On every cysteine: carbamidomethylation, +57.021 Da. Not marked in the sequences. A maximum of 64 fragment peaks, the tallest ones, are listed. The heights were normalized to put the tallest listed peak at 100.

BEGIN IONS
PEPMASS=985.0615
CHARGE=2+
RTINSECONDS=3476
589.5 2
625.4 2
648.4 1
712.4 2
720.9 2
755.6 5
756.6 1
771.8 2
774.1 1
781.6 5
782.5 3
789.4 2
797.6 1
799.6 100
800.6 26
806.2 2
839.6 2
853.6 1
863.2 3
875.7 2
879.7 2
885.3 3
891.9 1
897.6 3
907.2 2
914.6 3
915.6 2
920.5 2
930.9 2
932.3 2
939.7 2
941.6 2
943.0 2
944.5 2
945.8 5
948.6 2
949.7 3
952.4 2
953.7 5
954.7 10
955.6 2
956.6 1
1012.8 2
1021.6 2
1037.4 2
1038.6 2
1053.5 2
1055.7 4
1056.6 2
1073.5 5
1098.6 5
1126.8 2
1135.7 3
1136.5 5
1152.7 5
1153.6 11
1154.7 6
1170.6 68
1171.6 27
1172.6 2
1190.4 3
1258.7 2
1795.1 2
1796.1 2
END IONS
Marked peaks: 799.6 is y7, 1170.6 is b10, 1171.6 is b10 13C, 800.6 is y7 13C, 1153.6 is b10-NH3, 1154.7 is b10-NH3 13C, 781.6 is y7-H2O, 1152.7 is b10-H2O, 1055.7 is b9, 914.6 is y8, 897.6 is y8-NH3, 885.3 is y15++, 1053.5 is y9-NH3, 1038.6 is b9-NH3, 915.6 is y8 13C, 1056.6 is b9 13C
Interpretation: LSINTQNKRDPLTITVR - 99%
Modified residues: none; Molecular formula: C84H149N27O27; Theoretical neutral mass: 1968.1116 Da; Precursor error: -1.6 ppm; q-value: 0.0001; Protein match: Complement C3 (C3, Q2UVX4); Protein positions: 407-423; Residues the ladder does not order: L1-S2, I3-R9, P11-R17

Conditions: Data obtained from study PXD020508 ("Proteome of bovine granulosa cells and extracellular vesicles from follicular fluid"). Origin (species): Bos taurus. Sample details: material: follicular fluid extracellular vesicles; setting: small antral follicles 3-6 mm; extract: SDS-PAGE 10 bands, in-gel trypsin digest. Digested with trypsin. For these measurements the instrument was LTQ Orbitrap Velos. MS2 resolution: low (0.5 m/z tolerance).